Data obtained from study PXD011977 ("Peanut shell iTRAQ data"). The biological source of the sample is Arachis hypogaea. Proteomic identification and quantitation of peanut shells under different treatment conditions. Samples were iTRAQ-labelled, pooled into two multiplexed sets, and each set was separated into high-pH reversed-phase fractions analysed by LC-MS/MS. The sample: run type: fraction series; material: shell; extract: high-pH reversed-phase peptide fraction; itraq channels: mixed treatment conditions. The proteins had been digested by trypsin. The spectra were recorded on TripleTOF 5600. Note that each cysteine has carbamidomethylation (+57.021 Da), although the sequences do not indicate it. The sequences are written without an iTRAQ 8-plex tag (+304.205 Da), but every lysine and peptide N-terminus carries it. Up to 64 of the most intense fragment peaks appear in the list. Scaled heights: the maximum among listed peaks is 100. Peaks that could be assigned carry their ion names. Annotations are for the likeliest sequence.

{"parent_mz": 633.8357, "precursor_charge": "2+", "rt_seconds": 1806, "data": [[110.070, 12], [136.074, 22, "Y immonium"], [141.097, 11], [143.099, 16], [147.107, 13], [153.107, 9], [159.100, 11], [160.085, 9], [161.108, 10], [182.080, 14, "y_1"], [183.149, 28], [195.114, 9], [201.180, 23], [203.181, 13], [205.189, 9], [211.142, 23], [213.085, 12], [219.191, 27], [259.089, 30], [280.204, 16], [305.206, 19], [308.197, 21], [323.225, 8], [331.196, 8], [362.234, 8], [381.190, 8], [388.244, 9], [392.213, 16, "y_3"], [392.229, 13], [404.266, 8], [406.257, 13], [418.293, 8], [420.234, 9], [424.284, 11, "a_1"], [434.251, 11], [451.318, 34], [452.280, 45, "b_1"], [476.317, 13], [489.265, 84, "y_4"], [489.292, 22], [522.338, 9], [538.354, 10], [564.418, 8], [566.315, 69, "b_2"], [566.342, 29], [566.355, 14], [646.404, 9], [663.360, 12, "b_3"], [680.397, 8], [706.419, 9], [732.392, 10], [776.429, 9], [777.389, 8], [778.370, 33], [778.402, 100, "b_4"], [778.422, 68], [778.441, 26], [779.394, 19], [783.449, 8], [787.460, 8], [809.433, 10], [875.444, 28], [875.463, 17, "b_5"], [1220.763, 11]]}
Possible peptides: {"FNPDPPIY": "secure"}
Chemical formula: C54[13C]7H87N12[15N]O16 | Precursor mass error: -2.4 ppm | Explained intensity: 32% | Cleavages seen: 6 of 7 | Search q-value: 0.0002 | Precursor neutral mass: 1265.657 Da | Order taken from the database: P6-I7